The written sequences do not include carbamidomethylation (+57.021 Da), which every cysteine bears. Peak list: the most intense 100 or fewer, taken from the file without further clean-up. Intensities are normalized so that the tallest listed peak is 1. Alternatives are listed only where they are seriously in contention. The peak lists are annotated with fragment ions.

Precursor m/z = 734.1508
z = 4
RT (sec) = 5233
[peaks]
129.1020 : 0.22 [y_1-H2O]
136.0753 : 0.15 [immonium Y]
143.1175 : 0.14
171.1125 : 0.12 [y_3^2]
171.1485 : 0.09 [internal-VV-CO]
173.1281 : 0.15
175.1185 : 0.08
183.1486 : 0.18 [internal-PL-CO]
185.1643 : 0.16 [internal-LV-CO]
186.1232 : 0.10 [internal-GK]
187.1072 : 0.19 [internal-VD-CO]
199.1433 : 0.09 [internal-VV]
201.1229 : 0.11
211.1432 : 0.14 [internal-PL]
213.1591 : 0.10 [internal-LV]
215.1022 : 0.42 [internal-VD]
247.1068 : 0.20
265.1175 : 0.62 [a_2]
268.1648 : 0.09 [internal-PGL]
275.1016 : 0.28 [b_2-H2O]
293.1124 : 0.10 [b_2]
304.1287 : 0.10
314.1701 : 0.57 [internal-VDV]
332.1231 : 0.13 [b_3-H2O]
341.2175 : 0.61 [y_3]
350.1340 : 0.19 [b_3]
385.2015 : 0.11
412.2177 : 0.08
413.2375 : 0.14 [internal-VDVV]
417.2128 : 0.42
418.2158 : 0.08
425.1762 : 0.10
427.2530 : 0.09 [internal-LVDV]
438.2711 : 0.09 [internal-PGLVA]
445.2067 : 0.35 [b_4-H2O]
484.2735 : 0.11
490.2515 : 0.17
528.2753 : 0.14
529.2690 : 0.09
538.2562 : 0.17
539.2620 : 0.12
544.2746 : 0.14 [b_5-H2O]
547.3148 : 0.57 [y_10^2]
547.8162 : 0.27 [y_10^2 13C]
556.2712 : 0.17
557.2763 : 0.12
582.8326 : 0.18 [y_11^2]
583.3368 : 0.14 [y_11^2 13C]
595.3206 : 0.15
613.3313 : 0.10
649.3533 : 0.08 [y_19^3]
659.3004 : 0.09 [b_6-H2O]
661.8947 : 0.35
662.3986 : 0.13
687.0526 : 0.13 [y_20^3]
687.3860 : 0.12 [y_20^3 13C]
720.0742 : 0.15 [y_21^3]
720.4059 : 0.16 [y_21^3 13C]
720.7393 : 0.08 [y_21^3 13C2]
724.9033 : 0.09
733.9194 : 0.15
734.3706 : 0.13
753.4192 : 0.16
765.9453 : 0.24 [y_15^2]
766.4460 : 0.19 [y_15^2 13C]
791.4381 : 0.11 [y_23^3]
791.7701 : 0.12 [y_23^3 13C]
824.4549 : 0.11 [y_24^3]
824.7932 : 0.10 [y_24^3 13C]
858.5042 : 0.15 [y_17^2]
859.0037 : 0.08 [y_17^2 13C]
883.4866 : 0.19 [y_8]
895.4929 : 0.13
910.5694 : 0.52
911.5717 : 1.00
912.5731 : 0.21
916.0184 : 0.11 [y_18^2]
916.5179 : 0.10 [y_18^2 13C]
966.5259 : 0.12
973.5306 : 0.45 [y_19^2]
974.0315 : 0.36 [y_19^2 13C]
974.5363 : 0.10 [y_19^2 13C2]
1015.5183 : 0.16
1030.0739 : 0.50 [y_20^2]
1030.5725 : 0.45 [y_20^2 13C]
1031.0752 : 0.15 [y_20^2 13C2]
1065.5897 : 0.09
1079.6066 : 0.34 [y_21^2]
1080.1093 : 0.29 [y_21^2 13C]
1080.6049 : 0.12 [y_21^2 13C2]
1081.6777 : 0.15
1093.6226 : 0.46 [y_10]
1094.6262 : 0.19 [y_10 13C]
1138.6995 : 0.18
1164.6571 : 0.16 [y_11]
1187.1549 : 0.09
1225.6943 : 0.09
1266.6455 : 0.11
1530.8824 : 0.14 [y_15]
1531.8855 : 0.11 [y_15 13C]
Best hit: EYGLVDVVIDDGKPGLVAPLGEVKEPPK [0.99]
Modifications: none; Monoisotopic mass: 2932.5797 Da; Explained intensity: 65%; Cleavages seen: 14 of 27; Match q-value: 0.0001; Neutral mass: 2932.574 Da

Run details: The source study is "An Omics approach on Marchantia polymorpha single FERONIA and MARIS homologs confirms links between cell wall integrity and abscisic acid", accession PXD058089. The analysed material came from Marchantia polymorpha. Conditions of this sample: run type: fraction series; material: thallus with rhizoids; pooled conditions: Tak-1, Tak-2, Mpfer-1, Mpmri-1; extract: strong cation exchange fractionation; fraction: SCX fraction 7. The proteins were cleaved with trypsin. Mass spectrometer: Q Exactive Plus. Fragmentation method: HCD.